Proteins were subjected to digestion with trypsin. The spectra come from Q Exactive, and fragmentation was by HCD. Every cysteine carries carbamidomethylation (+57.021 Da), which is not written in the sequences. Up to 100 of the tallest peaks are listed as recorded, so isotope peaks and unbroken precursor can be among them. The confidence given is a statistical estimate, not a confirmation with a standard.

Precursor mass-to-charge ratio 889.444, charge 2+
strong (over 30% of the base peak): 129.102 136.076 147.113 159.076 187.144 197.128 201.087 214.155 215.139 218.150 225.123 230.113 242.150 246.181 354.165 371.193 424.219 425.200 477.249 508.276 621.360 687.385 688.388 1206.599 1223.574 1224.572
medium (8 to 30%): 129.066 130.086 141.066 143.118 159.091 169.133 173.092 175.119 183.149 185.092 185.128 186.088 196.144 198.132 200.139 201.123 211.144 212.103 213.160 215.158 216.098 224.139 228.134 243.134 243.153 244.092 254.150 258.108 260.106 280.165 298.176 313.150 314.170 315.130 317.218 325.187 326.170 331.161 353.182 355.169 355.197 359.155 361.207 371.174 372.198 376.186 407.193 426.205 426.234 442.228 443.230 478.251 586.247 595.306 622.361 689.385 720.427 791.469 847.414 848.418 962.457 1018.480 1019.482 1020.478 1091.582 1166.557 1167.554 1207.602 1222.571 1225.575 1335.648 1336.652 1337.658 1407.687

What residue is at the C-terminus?
K (lysine).

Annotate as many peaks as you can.
147.113 → y1 +K
246.181 → y2 +V
361.207 → y3 +D
508.276 → y4 +F
621.360 → y5 +I
720.427 → y6 +V
791.469 → y7 +A
1091.582 → y10 +GNE
215.139 → b2 +TL
129.102 → y1-H2O
130.086 → y1-NH3
197.128 → b2-H2O
298.176 → b3-H2O
355.197 → b4-H2O
426.234 → b5-H2O
187.144 → a2
212.103 → TGA-H2O internal
230.113 → TGA internal
258.108 → GAE internal
315.130 → AEN internal
359.155 → TGAE internal
376.186 → IFD internal
198.132 → b2-H2O M+1
622.361 → y5 M+1

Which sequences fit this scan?
TLTGAENGNEAVIFDVK
Estimated probability: 90%

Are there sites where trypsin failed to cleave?
No, none.

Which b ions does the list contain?
b2.

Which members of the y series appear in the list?
y1, y2, y3, y4, y5, y6, y7 and y10.